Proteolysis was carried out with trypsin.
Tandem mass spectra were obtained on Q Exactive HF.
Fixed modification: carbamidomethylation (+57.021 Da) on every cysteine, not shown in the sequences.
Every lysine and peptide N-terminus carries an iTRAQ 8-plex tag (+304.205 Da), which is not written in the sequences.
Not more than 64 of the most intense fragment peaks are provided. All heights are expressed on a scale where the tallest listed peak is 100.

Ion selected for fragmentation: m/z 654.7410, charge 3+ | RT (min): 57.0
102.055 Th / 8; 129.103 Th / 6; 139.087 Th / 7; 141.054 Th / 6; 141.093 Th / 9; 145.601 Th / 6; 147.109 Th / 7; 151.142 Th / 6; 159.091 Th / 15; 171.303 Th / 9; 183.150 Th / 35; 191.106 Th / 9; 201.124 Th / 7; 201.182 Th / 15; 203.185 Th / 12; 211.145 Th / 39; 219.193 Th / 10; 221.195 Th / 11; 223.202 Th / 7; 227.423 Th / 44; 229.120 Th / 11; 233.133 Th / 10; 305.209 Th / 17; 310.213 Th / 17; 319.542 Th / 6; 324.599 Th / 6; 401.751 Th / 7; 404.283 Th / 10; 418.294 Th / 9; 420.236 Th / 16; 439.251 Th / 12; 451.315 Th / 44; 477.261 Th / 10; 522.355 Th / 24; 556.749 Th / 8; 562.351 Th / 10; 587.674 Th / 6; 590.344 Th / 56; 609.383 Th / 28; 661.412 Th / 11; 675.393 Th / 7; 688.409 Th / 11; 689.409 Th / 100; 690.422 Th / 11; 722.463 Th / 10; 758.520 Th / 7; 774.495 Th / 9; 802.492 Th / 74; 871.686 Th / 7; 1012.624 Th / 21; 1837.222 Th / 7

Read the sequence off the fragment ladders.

Neutral mass 1961.201 Da (precursor m/z 654.7410, 3+).

y ions, from the C-terminus, starting at water plus a proton (19.018):
y1 451.315: +432.297 = K(+304.21)
y2 522.355: +71.040 = A
y3 609.383: +87.028 = S
y4 722.463: +113.080 = L/I
Remaining mass between the last y ion and MH+: 1239.75 = an open gap

b series from the N-terminal end, starting value H+ (1.007):
b1 420.236: +419.229 = D with the terminal +304.21
b2 477.261: +57.025 = G
b3 590.344: +113.083 = L/I
b4 689.409: +99.065 = V
b5 802.492: +113.083 = L/I
b7 1012.624: +210.132 = perhaps L/I + P (order unknown)

Joining the ladders at b 1012.624 and y 722.463: 228.13 = perhaps D + L/I, or E + V (order unknown)

Sequence with mass gaps: DGLVL<210.132><228.13>LSAK. L = Leu or Ile.

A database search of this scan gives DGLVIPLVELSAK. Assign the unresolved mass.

PL accounts for the 210.132 gap (calc. 210.137).
VE accounts for the 228.13 gap (calc. 228.111).
Total: 1961.202 Da calculated, 1961.201 Da from the precursor.

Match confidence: almost certain, 99%
Peak assignments: imm E 102.055; internal-LS 201.124; cleaved tag 305.209; internal-VIP 310.213; b1 420.236; internal-PLVE 439.251; y1 451.315; b2 477.261; y2 522.355; a3 562.351; b3 590.344; y3 609.383; a4 661.412; b4 689.409; y4 722.463; a5 774.495; b5 802.492; b7 1012.624